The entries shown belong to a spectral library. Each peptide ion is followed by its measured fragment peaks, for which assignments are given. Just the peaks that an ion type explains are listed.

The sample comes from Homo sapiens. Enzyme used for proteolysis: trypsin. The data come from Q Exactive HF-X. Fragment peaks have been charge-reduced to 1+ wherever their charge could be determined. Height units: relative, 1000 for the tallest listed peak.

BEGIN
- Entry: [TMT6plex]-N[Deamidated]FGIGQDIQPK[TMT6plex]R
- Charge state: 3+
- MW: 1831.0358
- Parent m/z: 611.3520
M/Z	Int.	annotation
101.071	59	immonium Q
112.087	38	immonium R-NH3
120.081	108	immonium F
158.093	32	y1-NH3
175.120	236	y1
230.171	1000	intact tag
345.198	347	b1
492.268	26	b2
549.289	53	b3
629.431	73	y3
634.380	24	a4
662.373	61	b4
719.397	36	b5
740.468	24	y4-NH3
870.575	241	y5
962.482	32	b7
1170.682	26	y8
1171.692	28	y8 isotope
END
Assignment confidence: 0.90
Competing matches: [TMT6plex]-N[Deamidated]FGIGQDIQK[TMT6plex]PR, probability 0.10

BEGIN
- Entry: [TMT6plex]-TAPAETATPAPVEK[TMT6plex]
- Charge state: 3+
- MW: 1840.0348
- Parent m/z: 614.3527
M/Z	Int.	annotation
102.055	113	immonium E
141.103	132	internal AP-CO
145.098	34	internal TA-CO
155.082	33	internal TA-H2O
169.098	136	internal AP
169.134	241	internal PV-CO
173.093	65	internal TA
181.098	37	internal TP-H2O
197.129	112	internal PV
199.108	45	internal TP
230.171	721	intact tag
252.135	29	internal ATP-H2O
256.131	36	internal TAT-H2O
270.146	35	internal ATP
274.141	22	internal TAT
298.141	38	internal PAE
326.172	26	internal PVE
331.219	115	b1
374.262	49	a2
376.277	400	y1
384.245	21	b2-H2O
402.256	447	b2
487.309	51	y2-H2O
499.310	106	b3
505.320	548	y2
542.352	48	a4
570.347	394	b4
604.389	214	y3
671.394	68	a5
699.390	501	b5
701.442	1000	y4
772.482	146	y5
782.427	391	b6-H2O
800.438	245	b6
853.465	58	b7-H2O
869.532	107	y6
871.475	51	b7
944.529	21	a8
954.512	27	b8-H2O
972.523	38	b8
END
Assignment confidence: 0.99

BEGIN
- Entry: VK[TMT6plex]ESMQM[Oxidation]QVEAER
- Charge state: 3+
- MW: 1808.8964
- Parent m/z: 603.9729
M/Z	Int.	annotation
101.071	166	immonium Q
102.055	163	immonium E
104.053	135	immonium M
112.087	67	immonium R-NH3
158.093	104	y1-NH3
175.120	460	y1
230.171	1000	intact tag
304.163	37	y2
358.173	37	y3-NH3
375.200	175	y3
457.335	229	b2
504.243	259	y4
556.333	84	internal K[TMT6plex]ES-H2O
558.382	38	a3
574.341	104	internal K[TMT6plex]ES
586.378	157	b3
645.415	57	a4
655.398	120	b4-H2O
673.411	257	b4
714.343	110	y6-NH3
731.371	219	y6
776.456	80	a5
804.451	88	b5
814.408	190	y7-CH4SO
932.507	50	b6
942.466	37	y8-CH4SO
1143.599	488	b8-CH4SO
END
Assignment confidence: 0.99

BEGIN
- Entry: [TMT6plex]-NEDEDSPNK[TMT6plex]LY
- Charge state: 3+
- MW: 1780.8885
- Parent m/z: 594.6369
M/Z	Int.	annotation
102.055	116	immonium E
136.076	115	immonium Y
182.082	49	y1
230.171	1000	intact tag
295.166	35	y2
344.214	94	b1
445.262	33	a2
473.257	105	b2
570.273	19	b3-H2O
588.284	279	b3
652.425	55	y3
689.333	34	a4
717.327	122	b4
766.469	31	y4
832.355	366	b5
863.522	72	y5
891.392	42	a6
901.376	54	b6-H2O
919.387	81	b6
END
Assignment confidence: 0.99